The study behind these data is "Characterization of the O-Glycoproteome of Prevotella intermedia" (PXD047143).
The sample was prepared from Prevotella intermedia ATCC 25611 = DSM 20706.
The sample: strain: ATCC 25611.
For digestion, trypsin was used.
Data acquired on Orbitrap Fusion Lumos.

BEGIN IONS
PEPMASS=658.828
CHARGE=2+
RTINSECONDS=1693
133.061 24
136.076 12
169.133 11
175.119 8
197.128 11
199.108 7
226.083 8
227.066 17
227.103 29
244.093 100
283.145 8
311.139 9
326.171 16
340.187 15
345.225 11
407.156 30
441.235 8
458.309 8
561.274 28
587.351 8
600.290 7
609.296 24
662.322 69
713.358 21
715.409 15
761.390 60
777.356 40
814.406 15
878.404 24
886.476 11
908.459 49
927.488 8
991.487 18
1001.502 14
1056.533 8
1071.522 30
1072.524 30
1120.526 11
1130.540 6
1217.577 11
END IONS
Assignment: VPEITPTQEM(+15.99)R
Conf.: more likely than not, 75%
Next best: none
Measured neutral mass: 1315.641 Da
Ion assignments: a2 = 169.133, y1 = 175.119, b2 = 197.128, b3 = 326.171, PEI internal = 340.187, PEIT internal = 441.235, y10-H2O(2+) = 600.290, y10(2+) = 609.296, y6-CH4SO = 713.358, y6 = 777.356, y7-CH4SO = 814.406, y7 = 878.404, y8-CH4SO = 927.488, y8 = 991.487, y9-CH4SO = 1056.533, y9 = 1120.526, y10 = 1217.577